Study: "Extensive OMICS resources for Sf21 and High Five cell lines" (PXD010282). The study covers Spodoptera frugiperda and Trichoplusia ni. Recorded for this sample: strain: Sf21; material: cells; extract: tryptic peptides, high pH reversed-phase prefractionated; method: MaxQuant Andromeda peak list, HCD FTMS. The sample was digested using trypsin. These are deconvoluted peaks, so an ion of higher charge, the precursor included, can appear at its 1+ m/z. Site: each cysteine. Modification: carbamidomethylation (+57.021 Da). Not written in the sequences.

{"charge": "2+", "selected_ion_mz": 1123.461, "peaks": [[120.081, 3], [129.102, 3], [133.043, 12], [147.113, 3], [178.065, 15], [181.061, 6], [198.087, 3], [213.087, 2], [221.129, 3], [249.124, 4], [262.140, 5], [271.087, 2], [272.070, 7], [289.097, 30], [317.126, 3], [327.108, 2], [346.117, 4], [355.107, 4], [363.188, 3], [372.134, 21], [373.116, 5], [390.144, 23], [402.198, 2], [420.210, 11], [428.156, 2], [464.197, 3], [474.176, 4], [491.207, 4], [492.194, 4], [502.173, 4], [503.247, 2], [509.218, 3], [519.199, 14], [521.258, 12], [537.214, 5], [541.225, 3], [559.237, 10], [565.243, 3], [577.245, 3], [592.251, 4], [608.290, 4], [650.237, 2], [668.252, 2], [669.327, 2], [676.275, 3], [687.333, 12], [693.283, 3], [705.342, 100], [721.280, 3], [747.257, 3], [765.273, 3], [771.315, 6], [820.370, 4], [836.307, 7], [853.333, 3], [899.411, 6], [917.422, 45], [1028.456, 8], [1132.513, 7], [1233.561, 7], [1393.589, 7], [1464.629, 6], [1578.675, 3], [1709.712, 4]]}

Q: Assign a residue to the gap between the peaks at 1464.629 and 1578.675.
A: Gap of 114.046 observed, consistent with residue mass 114.043 for asparagine (N).

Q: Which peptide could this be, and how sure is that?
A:
1. CQTFMNACTSQPDPSTGTDK: almost certain, 99%

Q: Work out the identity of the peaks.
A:
y1 147.113
y2 262.140
y3 363.188
y4 420.210
y5 521.258
y6 608.290
y7 705.342
y8 820.370
y9 917.422
y11 1132.513
y12 1233.561
y13 1393.589
y14 1464.629
y15 1578.675
y16 1709.712
b2 289.097
b3 390.144
b4 537.214
b5 668.252
b7 853.333
y1-H2O 129.102
y4-H2O 402.198
y5-H2O 503.247
y7-H2O 687.333
y9-H2O 899.411
y10-NH3 1028.456
b2-H2O 271.087
b2-NH3 272.070
b3-H2O 372.134
b3-NH3 373.116
b4-H2O 519.199
b5-H2O 650.237
b6-NH3 765.273
b7-NH3 836.307
a1 133.043
a4 509.218
int PD 213.087
int TF-CO 221.129
int TF 249.124
int MNA 317.126
int NAC 346.117
int FMNA 464.197
int PSTGTD 559.237
F immonium 120.081

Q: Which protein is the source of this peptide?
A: BAG family molecular chaperone regulator 2 (LOC118265917, A0A2H1VHS7, Spodoptera frugiperda), residues 143 to 162; number of other genes with the same peptide: 1.

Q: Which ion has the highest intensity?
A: The peak at m/z 705.342 is assigned to y7, which represents the last 7 residues (PSTGTDK), charge 1+.

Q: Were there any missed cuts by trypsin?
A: No site was missed.

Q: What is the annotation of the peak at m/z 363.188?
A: Identity of m/z 363.188: y3 - the last 3 residues (TDK), charge 1+.